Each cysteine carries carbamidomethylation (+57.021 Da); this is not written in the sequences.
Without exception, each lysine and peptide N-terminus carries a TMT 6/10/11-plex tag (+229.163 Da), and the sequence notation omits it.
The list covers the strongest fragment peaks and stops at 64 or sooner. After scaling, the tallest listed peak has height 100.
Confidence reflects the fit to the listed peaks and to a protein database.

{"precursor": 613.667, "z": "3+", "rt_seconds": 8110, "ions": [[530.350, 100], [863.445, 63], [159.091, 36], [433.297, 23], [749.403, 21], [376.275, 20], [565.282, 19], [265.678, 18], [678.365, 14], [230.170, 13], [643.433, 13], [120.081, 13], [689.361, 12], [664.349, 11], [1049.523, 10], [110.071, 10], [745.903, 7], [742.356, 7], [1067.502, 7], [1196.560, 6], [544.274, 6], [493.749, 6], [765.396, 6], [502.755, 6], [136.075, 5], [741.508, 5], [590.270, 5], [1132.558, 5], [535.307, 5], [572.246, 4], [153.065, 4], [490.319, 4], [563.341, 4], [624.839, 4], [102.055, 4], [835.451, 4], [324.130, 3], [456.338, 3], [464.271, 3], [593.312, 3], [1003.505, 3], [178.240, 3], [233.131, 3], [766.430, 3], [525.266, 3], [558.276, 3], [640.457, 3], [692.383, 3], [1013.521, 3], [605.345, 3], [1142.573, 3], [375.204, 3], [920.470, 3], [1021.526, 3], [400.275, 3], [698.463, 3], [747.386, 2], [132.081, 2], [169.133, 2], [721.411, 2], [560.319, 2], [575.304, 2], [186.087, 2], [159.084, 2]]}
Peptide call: YGDLANWM[Oxidation]IPGK
ID confidence: 0.99
PTMs: oxidation on M8
Elemental formula: C79[13C]8H133N17[15N]2O22S
Theoretical neutral mass: 1837.9802 Da
Explained intensity: 65%
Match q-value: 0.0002
Order not shown by the fragments: Y1-D3
Fragment ions:
- imm. Y, 136.075
- imm. W, 159.091
- internal AN, 186.087
- whole tag, 230.170
- y3^2+, 265.678
- y1, 376.275
- y2, 433.297
- y3, 530.350
- b3, 565.282
- y4, 643.433
- b4, 678.365
- a5, 721.411
- b5, 749.403
- a6, 835.451
- b6, 863.445
- a7, 1021.526
- b7, 1049.523
- b8-64, 1132.558
- b8, 1196.560

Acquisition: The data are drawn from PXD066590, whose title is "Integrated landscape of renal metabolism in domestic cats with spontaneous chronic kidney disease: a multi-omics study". Origin (species): Felis catus. Sample details: material: kidney medulla. Digestion enzyme: trypsin. MS used: Orbitrap Fusion Lumos.